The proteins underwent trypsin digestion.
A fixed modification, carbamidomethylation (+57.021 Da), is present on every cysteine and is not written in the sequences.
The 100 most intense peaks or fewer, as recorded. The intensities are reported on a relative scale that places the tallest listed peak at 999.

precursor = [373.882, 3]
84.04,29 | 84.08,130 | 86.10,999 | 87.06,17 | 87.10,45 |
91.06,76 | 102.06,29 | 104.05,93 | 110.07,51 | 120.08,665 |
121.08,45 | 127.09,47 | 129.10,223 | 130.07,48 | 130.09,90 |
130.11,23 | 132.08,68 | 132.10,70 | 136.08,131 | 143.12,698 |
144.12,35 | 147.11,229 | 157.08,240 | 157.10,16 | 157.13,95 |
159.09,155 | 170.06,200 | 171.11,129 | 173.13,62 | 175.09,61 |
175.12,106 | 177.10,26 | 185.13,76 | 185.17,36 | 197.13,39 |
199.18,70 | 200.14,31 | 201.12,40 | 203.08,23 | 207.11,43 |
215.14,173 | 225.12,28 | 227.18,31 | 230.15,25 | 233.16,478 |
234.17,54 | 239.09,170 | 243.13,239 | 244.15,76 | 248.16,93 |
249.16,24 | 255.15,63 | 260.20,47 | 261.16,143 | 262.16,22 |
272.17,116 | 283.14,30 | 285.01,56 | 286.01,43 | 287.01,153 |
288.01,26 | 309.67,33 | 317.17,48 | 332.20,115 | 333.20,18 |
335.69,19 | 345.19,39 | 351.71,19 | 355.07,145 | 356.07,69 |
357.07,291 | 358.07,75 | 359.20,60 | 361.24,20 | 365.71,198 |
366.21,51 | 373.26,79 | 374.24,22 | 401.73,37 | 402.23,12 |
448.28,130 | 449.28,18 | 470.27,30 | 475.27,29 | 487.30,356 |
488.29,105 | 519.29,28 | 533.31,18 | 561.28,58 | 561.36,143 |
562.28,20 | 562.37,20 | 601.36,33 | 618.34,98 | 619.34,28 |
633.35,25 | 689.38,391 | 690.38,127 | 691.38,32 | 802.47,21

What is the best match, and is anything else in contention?
GLFIAMPSRK
Chance of being right: 0.99

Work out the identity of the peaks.
84.08 = K-17 immonium, 86.10 = L/I immonium, 87.10 = L/I immonium 13C, 104.05 = M immonium, 120.08 = F immonium, 121.08 = F immonium 13C, 129.10 = y1-18, 130.09 = y1-17, 130.11 = y1-18 13C, 143.12 = a2, 144.12 = a2 13C, 147.11 = y1, 157.13 = internal IA-28, 171.11 = b2, 175.09 = internal AM-28, 185.13 = internal IA, 203.08 = internal AM, 233.16 = internal LF-28, 234.17 = internal LF-28 13C, 244.15 = y4^2, 261.16 = internal LF, 262.16 = internal LF 13C, 309.67 = y5^2, 332.20 = internal FIA, 333.20 = internal FIA 13C, 345.19 = y6^2, 401.73 = y7^2, 402.23 = y7^2 13C, 470.27 = y4-17, 475.27 = y8^2, 487.30 = y4, 618.34 = y5, 619.34 = y5 13C, 633.35 = b6, 689.38 = y6, 690.38 = y6 13C, 691.38 = y6 13C2, 802.47 = y7

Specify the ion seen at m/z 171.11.
The peak at m/z 171.11 belongs to b2, i.e. the first 2 residues (GL), charge 1+.

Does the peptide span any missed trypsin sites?
1 found, after R9.

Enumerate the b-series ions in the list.
b2 and b6.

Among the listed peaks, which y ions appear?
y1, y4, y5, y6, y7 and y8.